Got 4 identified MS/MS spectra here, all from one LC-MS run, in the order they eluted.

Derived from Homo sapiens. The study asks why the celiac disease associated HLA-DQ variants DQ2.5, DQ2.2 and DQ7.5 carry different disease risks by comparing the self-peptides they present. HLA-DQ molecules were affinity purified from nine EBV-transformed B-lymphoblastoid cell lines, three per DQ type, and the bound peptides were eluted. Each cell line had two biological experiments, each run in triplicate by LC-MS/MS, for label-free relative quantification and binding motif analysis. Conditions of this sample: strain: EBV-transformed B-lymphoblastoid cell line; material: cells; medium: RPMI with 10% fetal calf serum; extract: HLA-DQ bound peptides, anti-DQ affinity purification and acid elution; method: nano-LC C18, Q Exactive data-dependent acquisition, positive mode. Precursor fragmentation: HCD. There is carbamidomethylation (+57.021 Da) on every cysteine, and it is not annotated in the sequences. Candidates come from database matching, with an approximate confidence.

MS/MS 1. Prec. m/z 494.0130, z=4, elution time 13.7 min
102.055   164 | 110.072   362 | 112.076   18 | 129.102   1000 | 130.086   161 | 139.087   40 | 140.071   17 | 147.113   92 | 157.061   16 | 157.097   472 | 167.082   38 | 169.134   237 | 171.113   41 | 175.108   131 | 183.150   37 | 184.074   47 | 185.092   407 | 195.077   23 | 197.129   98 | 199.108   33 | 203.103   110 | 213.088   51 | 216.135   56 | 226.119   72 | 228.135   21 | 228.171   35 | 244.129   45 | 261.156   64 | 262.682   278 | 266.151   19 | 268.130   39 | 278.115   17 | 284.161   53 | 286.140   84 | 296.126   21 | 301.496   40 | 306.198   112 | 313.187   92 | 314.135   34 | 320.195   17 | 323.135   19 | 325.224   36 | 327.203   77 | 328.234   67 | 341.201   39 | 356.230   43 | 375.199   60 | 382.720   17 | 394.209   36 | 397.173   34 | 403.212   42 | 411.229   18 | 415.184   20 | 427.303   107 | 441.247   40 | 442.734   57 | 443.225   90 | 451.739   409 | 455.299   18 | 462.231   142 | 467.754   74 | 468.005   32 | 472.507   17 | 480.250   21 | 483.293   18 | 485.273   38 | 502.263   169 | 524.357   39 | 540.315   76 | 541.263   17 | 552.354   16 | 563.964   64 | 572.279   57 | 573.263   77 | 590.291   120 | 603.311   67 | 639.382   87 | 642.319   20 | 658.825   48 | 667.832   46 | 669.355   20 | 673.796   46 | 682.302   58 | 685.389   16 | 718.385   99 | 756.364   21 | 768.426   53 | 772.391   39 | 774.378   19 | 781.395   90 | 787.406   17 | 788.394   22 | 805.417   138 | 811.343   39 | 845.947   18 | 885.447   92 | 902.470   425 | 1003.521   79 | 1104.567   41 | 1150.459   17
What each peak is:
y1 +K	147.113
y2 +N	261.156
y3 +N	375.199
y4 +S	462.231
y5 +Q	590.291
y6 +K	718.385
y7 +S	805.417
y7++	403.212
y8 +P	902.470
y8++	451.739
y8+++	301.496
y9 +T	1003.521
y9++	502.263
y10 +T	1104.567
y11++ +T	603.311
y12++ +E	667.832
y15++ +AGV	781.395
y16+++ +K	563.964
b2 +SP	185.092
b3 +V	284.161
b5 +KA	483.293
b6 +G	540.315
b7 +V	639.382
b7++	320.195
b8 +E	768.426
y1-H2O	129.102
y1-NH3	130.086
y2-NH3	244.129
y5-H2O	572.279
y5-NH3	573.263
y7-H2O	787.406
y7-NH3	788.394
y7-H2O++	394.209
y8-NH3	885.447
y8-H2O++	442.734
y8-NH3++	443.225
y12-H2O++	658.825
y15-H2O++	772.391
b2-H2O	167.082
b3-H2O	266.151
a2	157.097
a5	455.299
internal-PV-CO	169.134
internal-TP-CO	171.113
internal-TT-CO	175.108
internal-PV	197.129
internal-TP	199.108
internal-TT	203.103
internal-SK	216.135
internal-AGV	228.135
internal-VK	228.171
internal-GVE-H2O	268.130
internal-GVE	286.140
internal-PSK	313.187
internal-PVK	325.224
internal-VKAG	356.230
internal-PSKQ	441.247
internal-PVKAGV	552.354
internal-PSKQSN	642.319
imm E	102.055
Best match: SPVKAGVETTTPSKQSNNK
P(correct): 99%
Mods: none | Precursor mass error: +0.2 ppm | Matched intensity: 76%

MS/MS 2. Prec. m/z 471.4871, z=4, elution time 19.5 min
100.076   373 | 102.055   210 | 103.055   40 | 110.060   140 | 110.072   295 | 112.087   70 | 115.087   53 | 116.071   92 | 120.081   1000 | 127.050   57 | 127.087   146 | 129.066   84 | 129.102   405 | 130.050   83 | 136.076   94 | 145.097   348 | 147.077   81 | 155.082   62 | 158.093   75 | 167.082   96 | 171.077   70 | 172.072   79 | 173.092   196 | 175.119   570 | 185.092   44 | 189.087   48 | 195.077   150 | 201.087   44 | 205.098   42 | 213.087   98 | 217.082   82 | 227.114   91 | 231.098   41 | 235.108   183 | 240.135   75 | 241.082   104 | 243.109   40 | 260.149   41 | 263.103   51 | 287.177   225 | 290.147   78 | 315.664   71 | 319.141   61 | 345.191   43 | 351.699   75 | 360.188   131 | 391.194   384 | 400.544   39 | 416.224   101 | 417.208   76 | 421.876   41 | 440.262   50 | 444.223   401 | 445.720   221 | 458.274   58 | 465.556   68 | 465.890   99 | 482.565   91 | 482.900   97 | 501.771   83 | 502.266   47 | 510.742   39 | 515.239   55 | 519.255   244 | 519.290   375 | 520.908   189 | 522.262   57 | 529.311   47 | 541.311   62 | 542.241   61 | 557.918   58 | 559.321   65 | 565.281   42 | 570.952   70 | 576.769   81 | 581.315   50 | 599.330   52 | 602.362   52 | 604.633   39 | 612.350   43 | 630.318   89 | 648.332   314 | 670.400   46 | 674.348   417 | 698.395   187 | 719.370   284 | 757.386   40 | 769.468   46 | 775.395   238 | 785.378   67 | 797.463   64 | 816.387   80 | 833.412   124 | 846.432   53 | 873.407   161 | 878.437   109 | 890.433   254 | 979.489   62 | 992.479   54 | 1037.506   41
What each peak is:
y1 +R	175.119
y2 +D	290.147
y3 +T	391.194
y4 +K	519.290
y4++	260.149
y5 +E	648.332
y6 +A	719.370
y6++	360.188
y7 +N	833.412
y7++	417.208
y8 +G	890.433
y8++	445.720
y9 +F	1037.506
y9++	519.255
y10++ +D	576.769
y15+++	570.952
y16+++ +T	604.633
b2 +AT	173.092
b4 +SR	416.224
b5 +L	529.311
b8 +TTD	846.432
y1-NH3	158.093
y4-NH3	502.266
y5-H2O	630.318
y5-H2O++	315.664
y7-NH3	816.387
y8-NH3	873.407
y9-NH3++	510.742
b2-H2O	155.082
b6-H2O	612.350
a2	145.097
internal-TS-H2O	171.077
internal-GN	172.072
internal-TS	189.087
internal-AE	201.087
internal-FG	205.098
internal-TD	217.082
internal-DF-CO	235.108
internal-GNA	243.109
internal-DF	263.103
internal-FGN	319.141
internal-TSR	345.191
internal-TSRL	458.274
imm E	102.055
imm R-NH3	112.087
imm F	120.081
Best match: ATSRLTTDFGNAEKTDR
P(correct): 99%
Mods: none | Precursor mass error: +0.7 ppm | Matched intensity: 53% | From protein: Transferrin receptor protein 1 (TFRC, P02786)

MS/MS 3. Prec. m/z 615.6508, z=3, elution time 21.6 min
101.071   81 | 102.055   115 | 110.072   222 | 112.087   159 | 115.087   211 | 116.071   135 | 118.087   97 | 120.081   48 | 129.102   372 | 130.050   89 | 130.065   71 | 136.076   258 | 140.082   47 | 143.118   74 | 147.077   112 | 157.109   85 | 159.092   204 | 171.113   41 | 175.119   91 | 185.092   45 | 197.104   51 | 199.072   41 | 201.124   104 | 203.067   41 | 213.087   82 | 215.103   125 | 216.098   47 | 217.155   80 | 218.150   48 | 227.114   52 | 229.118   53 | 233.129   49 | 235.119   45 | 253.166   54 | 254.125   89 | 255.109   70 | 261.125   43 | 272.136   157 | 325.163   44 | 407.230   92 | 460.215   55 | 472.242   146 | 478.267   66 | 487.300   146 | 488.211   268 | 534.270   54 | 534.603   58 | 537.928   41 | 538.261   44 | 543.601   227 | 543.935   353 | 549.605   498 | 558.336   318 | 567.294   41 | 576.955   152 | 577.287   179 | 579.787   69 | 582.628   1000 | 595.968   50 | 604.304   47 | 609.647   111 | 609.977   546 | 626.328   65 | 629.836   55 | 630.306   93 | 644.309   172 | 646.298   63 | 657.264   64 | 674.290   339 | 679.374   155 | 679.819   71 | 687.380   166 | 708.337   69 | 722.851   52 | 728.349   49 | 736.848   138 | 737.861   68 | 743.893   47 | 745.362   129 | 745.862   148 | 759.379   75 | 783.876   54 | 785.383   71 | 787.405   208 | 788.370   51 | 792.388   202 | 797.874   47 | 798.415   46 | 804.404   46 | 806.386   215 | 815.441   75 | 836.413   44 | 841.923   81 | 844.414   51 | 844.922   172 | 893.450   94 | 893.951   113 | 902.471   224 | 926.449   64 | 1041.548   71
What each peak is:
y1 +V	118.087
y2 +V	217.155
y5 +GGR	487.300
y6 +A	558.336
y7 +E	687.380
y8 +Q	815.441
y9 +S	902.471
y12++ +WIR	679.374
y13++ +E	743.893
y14++ +S	787.405
y15++ +D	844.922
b2 +RD	272.136
b4 +SE	488.211
b5 +W	674.290
b7++ +IR	472.242
b9++ +SQ	579.787
b10++ +E	644.309
b12++ +AG	708.337
b13++ +G	736.848
y8-NH3	798.415
y10-NH3	1041.548
y15-NH3++	836.413
b2-H2O	254.125
b2-NH3	255.109
b5-NH3	657.264
b7-NH3	926.449
b14-NH3++	806.386
a4	460.215
a5	646.298
precursor-H2O+++	609.647
precursor-NH3+++	609.977
imm Q	101.071
imm E	102.055
imm R-NH3	112.087
imm W	159.092
Best match: RDSEWIRSQEAGGRVV
P(correct): 99%
Mods: none | Precursor mass error: +0.9 ppm | Matched intensity: 41% | From protein: CD151 antigen (CD151, P48509)

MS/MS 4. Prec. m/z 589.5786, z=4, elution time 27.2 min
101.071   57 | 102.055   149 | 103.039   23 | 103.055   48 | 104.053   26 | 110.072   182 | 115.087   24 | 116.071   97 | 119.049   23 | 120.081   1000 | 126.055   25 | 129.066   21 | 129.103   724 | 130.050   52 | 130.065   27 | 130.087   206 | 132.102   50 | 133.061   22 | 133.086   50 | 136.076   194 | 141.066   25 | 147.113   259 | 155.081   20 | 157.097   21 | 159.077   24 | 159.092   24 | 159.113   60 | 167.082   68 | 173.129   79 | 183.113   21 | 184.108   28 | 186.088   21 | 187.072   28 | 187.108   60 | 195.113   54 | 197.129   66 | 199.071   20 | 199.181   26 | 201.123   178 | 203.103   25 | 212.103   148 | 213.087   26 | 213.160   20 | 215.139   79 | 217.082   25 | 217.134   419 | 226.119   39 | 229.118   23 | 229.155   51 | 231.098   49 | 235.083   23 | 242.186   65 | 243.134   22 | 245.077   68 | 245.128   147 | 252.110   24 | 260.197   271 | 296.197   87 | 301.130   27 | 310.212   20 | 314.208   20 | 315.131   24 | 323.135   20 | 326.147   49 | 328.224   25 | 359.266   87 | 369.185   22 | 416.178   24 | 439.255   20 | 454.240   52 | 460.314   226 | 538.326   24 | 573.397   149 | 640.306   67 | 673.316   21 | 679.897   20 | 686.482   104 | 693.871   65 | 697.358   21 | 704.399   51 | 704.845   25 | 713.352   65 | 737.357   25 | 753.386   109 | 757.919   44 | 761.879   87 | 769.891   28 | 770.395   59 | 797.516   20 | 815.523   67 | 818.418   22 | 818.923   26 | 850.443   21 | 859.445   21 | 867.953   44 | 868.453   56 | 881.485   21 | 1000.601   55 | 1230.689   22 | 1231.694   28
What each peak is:
y1 +K	147.113
y2 +I	260.197
y3 +V	359.266
y4 +T	460.314
y5 +I	573.397
y6 +L	686.482
y7 +E	815.523
y9 +GQ	1000.601
y11 +TE	1230.689
y12++ +K	679.897
y19+++	704.399
b2 +FP	245.128
y1-H2O	129.103
y1-NH3	130.087
y2-H2O	242.186
y7-H2O	797.516
b14-H2O++	761.879
a2	217.134
internal-GE-CO	159.077
internal-TV-CO	173.129
internal-TV-H2O	183.113
internal-PN-CO	184.108
internal-GQ	186.088
internal-GE	187.072
internal-PP	195.113
internal-IT-H2O	197.129
internal-TV	201.123
internal-TE-CO	203.103
internal-PN	212.103
internal-TE-H2O	213.087
internal-VI	213.160
internal-IT	215.139
internal-TE	231.098
internal-EI	243.134
internal-ITV-H2O	296.197
internal-LIT-H2O	310.212
internal-ITV	314.208
internal-EGQ	315.131
internal-PNN	326.147
internal-LIT	328.224
internal-TEGQ	416.178
internal-PNNK	454.240
internal-PNNKGE	640.306
imm Q	101.071
imm E	102.055
imm F	120.081
y11 M+1	1231.694
Best match: FPPNNKGEIKTEGQELITVIK
P(correct): 99%
Mods: none | Precursor mass error: +0.3 ppm | Matched intensity: 71% | From protein: Interferon gamma receptor 1 (IFNGR1, P15260)